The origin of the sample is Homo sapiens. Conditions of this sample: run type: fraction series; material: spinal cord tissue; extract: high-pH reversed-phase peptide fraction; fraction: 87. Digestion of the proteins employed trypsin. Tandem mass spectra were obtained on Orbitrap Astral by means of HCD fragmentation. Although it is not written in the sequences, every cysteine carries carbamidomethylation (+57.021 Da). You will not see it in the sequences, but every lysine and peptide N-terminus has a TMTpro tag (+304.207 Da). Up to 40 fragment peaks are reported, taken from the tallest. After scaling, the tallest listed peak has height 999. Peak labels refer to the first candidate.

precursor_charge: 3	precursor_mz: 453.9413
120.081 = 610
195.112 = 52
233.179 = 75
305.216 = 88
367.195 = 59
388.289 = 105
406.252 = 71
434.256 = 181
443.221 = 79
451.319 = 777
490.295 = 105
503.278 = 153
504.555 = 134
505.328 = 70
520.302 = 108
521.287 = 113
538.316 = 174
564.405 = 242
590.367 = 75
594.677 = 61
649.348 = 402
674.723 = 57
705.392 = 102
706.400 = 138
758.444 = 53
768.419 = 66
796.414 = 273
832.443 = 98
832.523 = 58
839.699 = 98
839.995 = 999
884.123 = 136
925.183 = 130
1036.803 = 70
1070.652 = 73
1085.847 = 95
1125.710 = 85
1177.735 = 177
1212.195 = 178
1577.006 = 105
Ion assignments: 451.319: y1 +K; 564.405: y2 +I; 520.302: b3 +GTG; 649.348: b4 +E; 796.414: b5 +F; 768.419: a5; 120.081: Imm-F; 305.216: cleaved tag
Sequence: GTGEFIK
Certainty: fairly confident
Molecular formula: C50[13C]14H104N10[15N]4O17; Calculated monoisotopic mass: 1358.8055 Da; Precursor mass error: -2.5 ppm; Matched intensity: 38%; Bonds covered: 4 of 6; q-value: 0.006; Protein match: Chloride channel CLIC-like protein 1 (CLCC1, Q96S66); Protein positions: 318-324; Protein's organism: Homo sapiens; Precursor neutral mass: 1358.802 Da; Residues whose order the peaks leave open: G1-G3